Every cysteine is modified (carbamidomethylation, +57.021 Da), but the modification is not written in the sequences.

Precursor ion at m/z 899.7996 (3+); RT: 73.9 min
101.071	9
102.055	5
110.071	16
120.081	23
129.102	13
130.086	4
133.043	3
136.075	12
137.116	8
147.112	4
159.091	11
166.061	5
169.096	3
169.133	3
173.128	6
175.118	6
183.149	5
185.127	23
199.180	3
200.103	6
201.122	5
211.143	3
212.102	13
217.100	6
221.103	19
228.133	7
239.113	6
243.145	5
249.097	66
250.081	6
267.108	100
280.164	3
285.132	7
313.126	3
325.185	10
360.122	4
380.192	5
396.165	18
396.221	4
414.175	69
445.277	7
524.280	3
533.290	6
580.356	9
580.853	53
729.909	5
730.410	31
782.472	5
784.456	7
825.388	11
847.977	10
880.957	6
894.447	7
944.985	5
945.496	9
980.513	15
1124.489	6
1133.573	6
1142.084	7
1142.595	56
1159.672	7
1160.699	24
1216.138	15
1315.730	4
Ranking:
1. EHFPNLAQWDSPDPLR(+10)PLEFLR(+10) 90%
Mods: a heavy SILAC label on R16 and a heavy SILAC label on R22
Molecular formula: C112[13C]12H181N25[15N]8O34
Monoisotopic mass: 2696.3614 Da
Error: +5.8 ppm
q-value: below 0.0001
Precursor neutral mass: 2696.377 Da
Stretches of unproven order: E1-H2, P4-L6, W9-D10, S11-D13, P14-R16, P17-E19, F20-L21
Peak annotations: b2 267.108, b3 414.175, b2-H2O 249.097, y19²⁺ 1142.595, y9²⁺ 580.853, y12²⁺ 730.410, y9 1160.699, imm F 120.081, y1 185.127, b3-H2O 396.165, imm H 110.071, y20²⁺ 1216.138, y16²⁺ 980.513, int PN 212.102, imm W 159.091, int PNL 325.185, imm Q 101.071, int NL 228.133, int HF 285.132, y6 784.456, y3 445.277, y14²⁺ 880.957, int AQ 200.103, a2 239.113, y15²⁺ 944.985, a1 102.055, int PL-CO 183.149, int PNLA 396.221, int PNLAQ 524.280, int PL 211.143

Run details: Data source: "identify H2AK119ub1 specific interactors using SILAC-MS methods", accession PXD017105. The sample analysed here came from Homo sapiens. Sample details: strain: HEK293T; material: nuclear extract pull-down; extract: mononucleosome pull-down, in-gel digest; bait: H2AK119ub1 mononucleosome and unmodified H2A mononucleosome mixed. Protease for the digest: trypsin. Setup: Q Exactive, HCD.